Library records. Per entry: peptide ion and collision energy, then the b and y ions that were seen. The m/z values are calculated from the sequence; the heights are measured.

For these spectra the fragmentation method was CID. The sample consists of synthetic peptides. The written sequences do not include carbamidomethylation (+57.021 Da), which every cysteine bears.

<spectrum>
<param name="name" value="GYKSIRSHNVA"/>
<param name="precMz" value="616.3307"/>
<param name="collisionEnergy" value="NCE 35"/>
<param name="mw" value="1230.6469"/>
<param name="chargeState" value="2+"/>
<masses>349.187 396.722 436.219 465.251 506.288 522.273 527.257 549.303 571.807 683.358 705.404 792.436 796.442 883.474 929.495 1011.569</masses>
<heights>20 20 30 60 110 430 80 90 999 30 70 20 30 180 70 30</heights>
<ann>"b3" "b7 2+" "b4" "b8 2+" "y9 2+" "b9 2+" "y5" "b5" "b10 2+" "y6" "b6" "b7" "y7" "y8" "b8" "y9"</ann>
</spectrum>

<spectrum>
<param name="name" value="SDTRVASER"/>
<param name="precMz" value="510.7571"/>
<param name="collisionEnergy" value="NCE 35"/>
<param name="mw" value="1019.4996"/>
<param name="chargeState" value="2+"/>
<masses>175.119 409.728 462.231 561.299 846.395</masses>
<heights>20 999 10 20 30</heights>
<ann>"y1" "y7 2+" "y4" "y5" "b8"</ann>
</spectrum>

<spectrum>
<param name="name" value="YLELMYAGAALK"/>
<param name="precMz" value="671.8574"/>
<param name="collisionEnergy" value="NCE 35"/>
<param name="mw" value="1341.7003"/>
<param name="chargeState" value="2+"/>
<masses>260.197 277.155 331.234 347.200 402.271 406.197 412.720 459.293 469.262 519.281 530.330 533.784 590.326 650.322 693.393 813.385 824.433 884.422 937.518 941.444 1012.481 1066.560 1083.518 1179.644 1196.602</masses>
<heights>150 350 180 20 110 310 20 569 50 400 450 40 80 609 999 230 809 380 599 100 220 779 260 30 230</heights>
<ann>"y2" "b2" "y3" "y7 2+" "y4" "b3" "y8 2+" "y5" "y9 2+" "b4" "y6" "y10 2+" "y11 2+" "b5" "y7" "b6" "y8" "b7" "y9" "b8" "b9" "y10" "b10" "y11" "b11"</ann>
</spectrum>

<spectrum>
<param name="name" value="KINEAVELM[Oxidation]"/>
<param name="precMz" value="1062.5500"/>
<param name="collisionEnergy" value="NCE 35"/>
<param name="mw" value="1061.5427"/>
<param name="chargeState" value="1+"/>
<masses>485.272 507.248 556.309 655.377 784.420 821.371 897.504 934.455</masses>
<heights>30 10 60 240 340 20 999 20</heights>
<ann>"b4" "y4" "b5" "b6" "b7" "y7" "b8" "y8"</ann>
</spectrum>

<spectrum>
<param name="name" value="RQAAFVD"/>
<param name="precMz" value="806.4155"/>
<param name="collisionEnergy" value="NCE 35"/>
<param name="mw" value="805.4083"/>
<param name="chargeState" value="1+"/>
<masses>285.167 356.204 427.241 522.256 574.310 650.314 673.378</masses>
<heights>40 30 30 10 210 20 999</heights>
<ann>"b2" "b3" "b4" "y5" "b5" "y6" "b6"</ann>
</spectrum>